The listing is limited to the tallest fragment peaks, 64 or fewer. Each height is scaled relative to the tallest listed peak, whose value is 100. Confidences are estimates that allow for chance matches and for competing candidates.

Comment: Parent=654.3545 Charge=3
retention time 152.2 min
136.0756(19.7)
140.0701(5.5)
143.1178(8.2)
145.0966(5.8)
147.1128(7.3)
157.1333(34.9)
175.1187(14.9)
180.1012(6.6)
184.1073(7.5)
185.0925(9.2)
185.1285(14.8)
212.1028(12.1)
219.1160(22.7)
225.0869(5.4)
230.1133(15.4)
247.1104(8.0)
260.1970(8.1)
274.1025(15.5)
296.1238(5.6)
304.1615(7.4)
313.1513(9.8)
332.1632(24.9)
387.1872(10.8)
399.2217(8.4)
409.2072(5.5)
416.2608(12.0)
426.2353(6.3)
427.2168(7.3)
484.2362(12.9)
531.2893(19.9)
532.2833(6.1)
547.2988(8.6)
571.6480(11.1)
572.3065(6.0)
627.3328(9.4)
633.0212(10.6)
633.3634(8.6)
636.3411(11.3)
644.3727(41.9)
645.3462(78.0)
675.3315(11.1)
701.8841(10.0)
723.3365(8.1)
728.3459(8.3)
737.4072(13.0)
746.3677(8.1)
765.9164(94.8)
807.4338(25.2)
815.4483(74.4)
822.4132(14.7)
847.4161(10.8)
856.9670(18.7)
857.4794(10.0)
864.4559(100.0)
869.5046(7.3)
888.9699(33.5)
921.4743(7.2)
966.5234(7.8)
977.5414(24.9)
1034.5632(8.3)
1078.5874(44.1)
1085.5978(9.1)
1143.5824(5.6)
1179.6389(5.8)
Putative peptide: ALM(ox)VGADVYRPAAIEQLK
Probability: 0.99
Calculated mass: 1960.0452 Da; Share of listed intensity explained: 37%; Bond coverage: 9 of 17; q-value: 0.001; Observed mass: 1960.042 Da; Stretches of unproven order: A1-L2, V8-R10, P11-Q16
Peak labels:
* 765.9164 = y14++
* 815.4483 = y15++
* 644.3727 = y11++
* 157.1333 = a2
* 888.9699 = y16++
* 332.1632 = b3
* 136.0756 = imm(Y)
* 856.9670 = y16-CH4SO++
* 185.1285 = b2
* 737.4072 = y13++
* 633.0212 = precursor-CH4SO+++
* 701.8841 = y12++
* 260.1970 = y2
* 869.5046 = y8
* 147.1128 = y1
Probably mixed in: QTTLGYIDQLR, 2+, precursor 654.35. Ions: y1 175.1187, b2 230.1133, y3 416.2608, y4 531.2893, y6 807.4338, y7 864.4559, y8 977.5414, y9 1078.5874, y10 1179.6389

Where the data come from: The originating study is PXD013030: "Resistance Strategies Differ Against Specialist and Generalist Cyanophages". Recorded for this sample: organism: Synechococcus; treatment: uninfected. Protease used: trypsin. The instrument in this experiment was Q Exactive; ions were fragmented by HCD.